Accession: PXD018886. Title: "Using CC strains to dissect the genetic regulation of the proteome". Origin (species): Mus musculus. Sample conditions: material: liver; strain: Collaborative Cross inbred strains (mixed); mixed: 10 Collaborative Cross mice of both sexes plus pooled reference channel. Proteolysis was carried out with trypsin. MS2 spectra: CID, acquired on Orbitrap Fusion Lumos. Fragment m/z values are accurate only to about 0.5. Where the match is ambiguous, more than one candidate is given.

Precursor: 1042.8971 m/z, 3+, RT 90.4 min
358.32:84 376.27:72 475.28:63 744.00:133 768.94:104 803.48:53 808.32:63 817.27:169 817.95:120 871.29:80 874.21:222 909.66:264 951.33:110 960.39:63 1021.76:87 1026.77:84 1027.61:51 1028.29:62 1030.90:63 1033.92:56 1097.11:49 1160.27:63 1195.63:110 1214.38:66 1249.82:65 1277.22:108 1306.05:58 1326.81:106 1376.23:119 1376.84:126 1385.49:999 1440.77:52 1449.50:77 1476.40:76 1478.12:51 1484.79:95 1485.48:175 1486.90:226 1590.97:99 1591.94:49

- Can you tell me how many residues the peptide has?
  24 residues long.

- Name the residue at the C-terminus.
  Lysine (K).

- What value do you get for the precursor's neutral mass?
  (m/z − 1.00728) × 3 = 3125.669 Da.

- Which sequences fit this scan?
  - (tmt)-QPSSAYAAFNNRPPSTWLTAYVVK(tmt) (prob. 99%)

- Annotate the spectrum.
  358.32  b1
376.27  y1
475.28  y2
768.94  b12^2
817.27  b13^2
874.21  y13^2
909.66  y6 or b15^2
951.33  b16-18^2
960.39  b16^2
1097.11  y17^2
1160.27  b19^2
1195.63  b20^2
1214.38  y19^2
1277.22  b21^2
1326.81  b22^2
1376.23  b23^2
1385.49  y23^2
1590.97  y12
1591.94  y12 M+1

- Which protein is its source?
  Complement C3 (C3, P01027), residues 1061 to 1084.

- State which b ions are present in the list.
  b1, b12, b13, b16, b19, b20, b21, b22 and b23.